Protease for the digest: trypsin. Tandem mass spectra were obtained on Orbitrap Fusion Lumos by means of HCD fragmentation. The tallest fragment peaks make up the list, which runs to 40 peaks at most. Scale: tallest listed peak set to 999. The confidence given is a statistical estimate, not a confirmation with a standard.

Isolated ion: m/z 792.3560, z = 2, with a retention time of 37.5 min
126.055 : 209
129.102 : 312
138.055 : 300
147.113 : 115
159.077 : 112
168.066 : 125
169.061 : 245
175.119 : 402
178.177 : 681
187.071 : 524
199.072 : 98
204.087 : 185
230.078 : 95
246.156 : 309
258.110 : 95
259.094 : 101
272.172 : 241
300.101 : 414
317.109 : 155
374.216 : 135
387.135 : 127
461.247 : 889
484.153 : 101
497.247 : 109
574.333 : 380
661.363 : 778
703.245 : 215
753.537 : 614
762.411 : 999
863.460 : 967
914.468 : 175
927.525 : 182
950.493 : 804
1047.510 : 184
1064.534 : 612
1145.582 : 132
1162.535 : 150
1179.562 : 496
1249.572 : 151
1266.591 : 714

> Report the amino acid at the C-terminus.
Arginine [R].

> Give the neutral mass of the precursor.
1582.697 Da, obtained as 2 × (m/z − 1.00728).

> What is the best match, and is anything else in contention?
EGMSN[Deamidated]NSTTSISQAR
P(correct): 0.98

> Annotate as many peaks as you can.
159.077 a2
169.061 b2-H2O
175.119 y1
187.071 b2
230.078 int N[Deamidated]N
246.156 y2
300.101 b3-H2O
317.109 int SN[Deamidated]N
374.216 y3
387.135 b4-H2O
461.247 y4
574.333 y5
661.363 y6
762.411 y7
863.460 y8
950.493 y9
1047.510 y10-NH3
1064.534 y10
1162.535 y11-NH3
1179.562 y11
1249.572 y12-NH3
1266.591 y12